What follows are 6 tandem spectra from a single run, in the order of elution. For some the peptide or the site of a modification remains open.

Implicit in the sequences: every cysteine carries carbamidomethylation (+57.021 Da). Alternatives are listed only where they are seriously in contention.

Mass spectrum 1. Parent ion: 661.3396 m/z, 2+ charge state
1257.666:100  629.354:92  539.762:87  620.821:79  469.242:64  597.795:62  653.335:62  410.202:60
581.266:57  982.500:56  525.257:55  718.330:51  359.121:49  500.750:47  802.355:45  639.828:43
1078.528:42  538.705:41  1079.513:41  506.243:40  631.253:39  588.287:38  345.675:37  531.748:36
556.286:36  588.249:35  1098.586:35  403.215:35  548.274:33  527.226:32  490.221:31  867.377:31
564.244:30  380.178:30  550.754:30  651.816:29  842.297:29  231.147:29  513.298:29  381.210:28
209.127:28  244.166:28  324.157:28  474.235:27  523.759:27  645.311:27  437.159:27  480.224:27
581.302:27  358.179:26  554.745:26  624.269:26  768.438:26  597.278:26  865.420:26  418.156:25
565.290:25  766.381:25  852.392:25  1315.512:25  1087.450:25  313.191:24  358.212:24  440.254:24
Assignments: 244.166 [y(2)] | 358.212 [y(3)] | 440.254 [y(4)-NH3] | 480.224 [b(4)] | 523.759 [y(9)^2] | 539.762 [b(9)^2] | 564.244 [b(5)-NH3] | 581.266 [b(5)] | 588.287 [b(10)^2] | 718.330 [b(6)] | 865.420 [b(7)] | 1078.528 [b(9)]
Candidate peptides:
1. KFGM(ox)THFVNPK (very high)
Mods: oxidation on M4
Monoisotopic mass: 1320.6649 Da
Taxon: Caulobacter vibrioides

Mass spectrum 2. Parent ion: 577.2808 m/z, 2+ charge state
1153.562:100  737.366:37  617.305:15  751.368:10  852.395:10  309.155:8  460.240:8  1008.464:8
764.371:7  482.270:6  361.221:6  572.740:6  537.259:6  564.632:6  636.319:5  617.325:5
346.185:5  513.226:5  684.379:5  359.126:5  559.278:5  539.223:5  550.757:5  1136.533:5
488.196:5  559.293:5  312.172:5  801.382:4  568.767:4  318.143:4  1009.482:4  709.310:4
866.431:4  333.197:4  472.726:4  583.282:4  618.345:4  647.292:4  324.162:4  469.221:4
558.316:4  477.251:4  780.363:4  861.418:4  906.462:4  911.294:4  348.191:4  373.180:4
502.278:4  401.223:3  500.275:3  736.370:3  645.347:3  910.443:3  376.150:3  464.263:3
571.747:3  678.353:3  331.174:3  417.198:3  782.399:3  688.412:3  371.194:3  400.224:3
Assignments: 309.155 [b(5)^2] | 318.143 [y(5)-NH3^2] | 502.278 [b(4)] | 537.259 [y(4)] | 568.767 [prec-NH3^2] | 617.305 [b(5)] | 764.371 [b(6)] | 1153.562 [prec]
Candidate peptides:
1. TRPFDFQDK (moderate)

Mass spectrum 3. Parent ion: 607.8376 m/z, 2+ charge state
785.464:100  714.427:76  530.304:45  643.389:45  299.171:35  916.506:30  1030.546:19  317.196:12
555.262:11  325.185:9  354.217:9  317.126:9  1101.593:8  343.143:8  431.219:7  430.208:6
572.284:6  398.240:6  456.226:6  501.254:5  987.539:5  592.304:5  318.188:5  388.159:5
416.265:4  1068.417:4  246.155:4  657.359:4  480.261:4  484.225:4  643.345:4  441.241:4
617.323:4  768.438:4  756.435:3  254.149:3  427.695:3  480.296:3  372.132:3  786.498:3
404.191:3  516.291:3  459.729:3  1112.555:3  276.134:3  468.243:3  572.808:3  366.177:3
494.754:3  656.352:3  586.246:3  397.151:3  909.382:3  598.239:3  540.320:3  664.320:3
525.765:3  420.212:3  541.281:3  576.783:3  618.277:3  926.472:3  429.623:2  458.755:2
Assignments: 246.155 [y(2)] | 299.171 [b(3)] | 317.126 [ANM internal] | 317.196 [y(3)] | 398.240 [AINV internal] | 416.265 [y(4)] | 430.208 [b(4)] | 458.755 [y(9)^2] | 484.225 [b(5)-NH3] | 501.254 [b(5)] | 530.304 [y(5)] | 555.262 [b(6)-NH3] | 572.284 [b(6)] | 643.389 [y(6)] | 714.427 [y(7)] | 768.438 [y(8)-NH3] | 785.464 [y(8)] | 916.506 [y(9)] | 1030.546 [y(10)] | 1101.593 [y(11)]
Candidate peptides:
1. LANMAAINVAAR (very high)
Mods: none
Monoisotopic mass: 1213.6601 Da
Taxon: Caulobacter vibrioides

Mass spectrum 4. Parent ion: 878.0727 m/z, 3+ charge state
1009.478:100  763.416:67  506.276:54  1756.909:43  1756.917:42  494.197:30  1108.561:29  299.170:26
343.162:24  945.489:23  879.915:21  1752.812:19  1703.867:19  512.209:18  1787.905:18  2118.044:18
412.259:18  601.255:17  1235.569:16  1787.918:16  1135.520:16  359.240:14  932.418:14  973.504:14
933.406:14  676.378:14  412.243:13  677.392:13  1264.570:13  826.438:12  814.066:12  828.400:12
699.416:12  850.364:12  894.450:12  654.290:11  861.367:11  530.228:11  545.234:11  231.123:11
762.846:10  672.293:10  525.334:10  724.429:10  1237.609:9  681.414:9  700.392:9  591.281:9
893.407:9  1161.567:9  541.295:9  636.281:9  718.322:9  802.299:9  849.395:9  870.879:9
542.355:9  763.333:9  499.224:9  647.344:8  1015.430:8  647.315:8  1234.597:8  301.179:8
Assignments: 343.162 [NEV internal] | 359.240 [y(3)] | 506.276 [y(4)] | 512.209 [b(5)-H2O] | 530.228 [b(5)] | 601.255 [b(6)] | 654.290 [b(7)-H2O] | 672.293 [b(7)] | 676.378 [y(6)] | 699.416 [y(7)-CH4SO] | 763.416 [y(7)] | 802.299 [b(8)-NH3] | 894.450 [y(8)] | 932.418 [b(9)] | 945.489 [y(9)-CH4SO] | 1009.478 [y(9)] | 1108.561 [y(10)] | 1237.609 [y(11)] | 1264.570 [b(12)-NH3]
Candidate peptides:
1. EAQNSAAM(ox)LTTFNEVDMSAVM(ox)ALR (very high)
Mods: oxidation on M8 and oxidation on M21
Monoisotopic mass: 2631.1979 Da
Taxon: Caulobacter vibrioides

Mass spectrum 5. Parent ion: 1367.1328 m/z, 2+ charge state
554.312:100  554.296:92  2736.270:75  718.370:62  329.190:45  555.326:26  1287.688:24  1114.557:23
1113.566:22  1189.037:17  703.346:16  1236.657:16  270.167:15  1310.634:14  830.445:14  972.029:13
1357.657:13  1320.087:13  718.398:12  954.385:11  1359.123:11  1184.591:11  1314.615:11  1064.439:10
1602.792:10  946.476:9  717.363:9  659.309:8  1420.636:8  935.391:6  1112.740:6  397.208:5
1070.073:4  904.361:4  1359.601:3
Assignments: 329.190 [y(3)] | 397.208 [PADL internal] | 554.312 [y(6)] | 717.363 [y(7)] | 830.445 [y(8)] | 935.391 [b(8)] | 1113.566 [y(11)] | 1184.591 [y(12)] | 1189.037 [y(22)^2]
Candidate peptides:
1. DQICAAFEQLEDEAPADLYPGAPGR (high)
Mods: only the fixed ones
Monoisotopic mass: 2732.2388 Da
Taxon: Caulobacter vibrioides

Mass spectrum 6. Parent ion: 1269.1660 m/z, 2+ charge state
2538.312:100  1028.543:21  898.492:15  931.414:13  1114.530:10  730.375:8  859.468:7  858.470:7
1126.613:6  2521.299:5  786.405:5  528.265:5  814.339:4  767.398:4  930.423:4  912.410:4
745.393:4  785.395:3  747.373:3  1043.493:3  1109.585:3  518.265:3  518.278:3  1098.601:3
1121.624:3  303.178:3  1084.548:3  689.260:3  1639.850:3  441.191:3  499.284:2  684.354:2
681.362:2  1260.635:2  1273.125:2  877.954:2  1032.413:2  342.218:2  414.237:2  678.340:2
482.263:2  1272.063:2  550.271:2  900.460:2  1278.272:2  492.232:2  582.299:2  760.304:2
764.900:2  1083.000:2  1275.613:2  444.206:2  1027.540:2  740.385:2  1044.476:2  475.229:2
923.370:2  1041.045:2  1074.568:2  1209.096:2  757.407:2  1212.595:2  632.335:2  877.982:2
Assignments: 303.178 [y(3)] | 518.265 [y(5)] | 528.265 [b(5)] | 745.393 [y(7)] | 757.407 [a(8)] | 767.398 [b(8)-H2O] | 785.395 [b(8)] | 858.470 [y(8)] | 859.468 [y(8)+i] | 898.492 [b(9)] | 1041.045 [y(20)^2] | 1109.585 [b(11)] | 1260.635 [prec-NH3^2] | 1639.850 [y(15)]
Candidate peptides:
1. DLLDASGILPNEQVDVLNITNGAR (high)
Mods: none
Monoisotopic mass: 2536.3133 Da
Taxon: Caulobacter vibrioides

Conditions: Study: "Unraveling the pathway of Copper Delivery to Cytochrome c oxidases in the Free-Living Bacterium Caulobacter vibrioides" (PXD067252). The sample is from Caulobacter vibrioides NA1000. The sample: strain: NA1000; material: whole cells. Digestion protease: trypsin. Analysis was carried out on timsTOF Pro.